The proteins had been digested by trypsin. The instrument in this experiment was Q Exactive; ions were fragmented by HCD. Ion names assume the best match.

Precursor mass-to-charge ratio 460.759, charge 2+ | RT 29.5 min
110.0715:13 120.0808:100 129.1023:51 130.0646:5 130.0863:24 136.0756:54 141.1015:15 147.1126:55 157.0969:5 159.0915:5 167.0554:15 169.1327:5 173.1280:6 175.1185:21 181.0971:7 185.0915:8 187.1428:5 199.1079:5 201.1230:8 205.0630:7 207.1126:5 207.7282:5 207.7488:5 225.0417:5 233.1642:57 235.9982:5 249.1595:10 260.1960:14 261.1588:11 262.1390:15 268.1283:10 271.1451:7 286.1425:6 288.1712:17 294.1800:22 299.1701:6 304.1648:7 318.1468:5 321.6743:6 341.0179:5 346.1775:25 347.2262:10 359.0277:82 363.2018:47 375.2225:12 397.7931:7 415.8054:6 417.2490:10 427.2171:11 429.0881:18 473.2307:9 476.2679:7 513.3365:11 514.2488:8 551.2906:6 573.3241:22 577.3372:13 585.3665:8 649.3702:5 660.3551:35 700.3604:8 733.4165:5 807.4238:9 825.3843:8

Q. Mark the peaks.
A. 120.0808 = imm. F, 129.1023 = y1-H2O, 130.0863 = y1-NH3, 147.1126 = y1, 233.1642 = a2, 261.1588 = b2, 262.1390 = y2, 321.6743 = y6-H2O²⁺, 375.2225 = y3, 427.2171 = internal PTID, 476.2679 = y4, 573.3241 = y5, 660.3551 = y6, 807.4238 = y7

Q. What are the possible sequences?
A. LFSPTIDK
Confidence: very strong, 99%
Also possible: n/a

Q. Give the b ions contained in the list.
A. b2.

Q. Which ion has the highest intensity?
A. The ion imm. F accounts for m/z 120.0808: the immonium ion of phenylalanine.

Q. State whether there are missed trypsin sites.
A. No, none.